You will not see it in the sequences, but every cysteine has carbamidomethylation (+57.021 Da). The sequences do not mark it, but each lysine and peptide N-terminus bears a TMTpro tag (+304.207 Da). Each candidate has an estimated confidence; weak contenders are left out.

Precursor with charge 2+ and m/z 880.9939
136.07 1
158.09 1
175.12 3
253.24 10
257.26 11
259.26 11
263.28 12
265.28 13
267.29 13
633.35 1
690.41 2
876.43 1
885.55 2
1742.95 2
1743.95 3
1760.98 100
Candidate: VNDQDNLISGILR
Probability correct: 90%
Theoretical neutral mass: 1759.9753 Da
Mass error: -1.2 ppm
Intensity explained: 59%
Cleavages seen: 3 of 12
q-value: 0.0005
Protein: TBC1 domain family member 15 (Tbc1d15, A0A8C2MJC3)
Protein's organism: Cricetulus griseus
Peak labels: {"y1-NH3": 158.09, "y1": 175.12, "b3": 633.35, "b5": 876.43, "y8": 885.55, "precursor": 1760.98}

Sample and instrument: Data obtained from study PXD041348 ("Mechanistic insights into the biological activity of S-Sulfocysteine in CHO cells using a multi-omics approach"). This one is from Cricetulus griseus. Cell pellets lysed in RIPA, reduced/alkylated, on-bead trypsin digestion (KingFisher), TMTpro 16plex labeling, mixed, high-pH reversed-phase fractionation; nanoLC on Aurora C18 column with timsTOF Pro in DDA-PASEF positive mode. Sample details: run type: fraction series; strain: CHO-K1 GS; material: cells; extract: tryptic peptides, high pH reversed-phase fraction; fraction: fraction 3. Digest: trypsin. Acquisition was done on timsTOF Pro.